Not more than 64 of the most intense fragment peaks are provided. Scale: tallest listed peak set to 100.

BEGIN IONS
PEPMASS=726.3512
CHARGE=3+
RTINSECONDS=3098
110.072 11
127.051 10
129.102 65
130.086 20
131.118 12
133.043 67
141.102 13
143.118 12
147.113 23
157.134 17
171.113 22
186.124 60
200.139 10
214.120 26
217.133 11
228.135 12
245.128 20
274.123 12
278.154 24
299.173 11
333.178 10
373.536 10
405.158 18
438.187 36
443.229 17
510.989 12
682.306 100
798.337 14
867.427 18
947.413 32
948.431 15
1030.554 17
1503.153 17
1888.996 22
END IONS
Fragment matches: y1 147.113, y2 278.154, y3 438.187, y5 682.306, b2 171.113, y1-H2O 129.102, y1-NH3 130.086, a2 143.118, internal PFC(+57.02) 405.158, C(cam) immonium 133.043
Match: LGLC(+57.02)GEQGARPENIPFC(+57.02)MK
Estimated probability: 90%
Molecular formula: C92H149N27O28S3; Calculated mass: 2176.0228 Da; Mass error: +4.1 ppm; Intensity explained: 49%; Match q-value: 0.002; Protein match: Pyruvate, phosphate dikinase (HMPREF9195_01616, A0AA87NSD1); Residues: 832-850

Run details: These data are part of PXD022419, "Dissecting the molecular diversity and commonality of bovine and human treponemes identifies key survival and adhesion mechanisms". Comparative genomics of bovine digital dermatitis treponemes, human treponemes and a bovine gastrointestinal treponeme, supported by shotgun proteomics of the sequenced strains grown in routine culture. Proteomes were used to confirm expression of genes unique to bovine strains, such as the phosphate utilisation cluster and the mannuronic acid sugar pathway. Sample details: material: cell pellet. Proteolysis was carried out with trypsin. Instrument used: Q Exactive.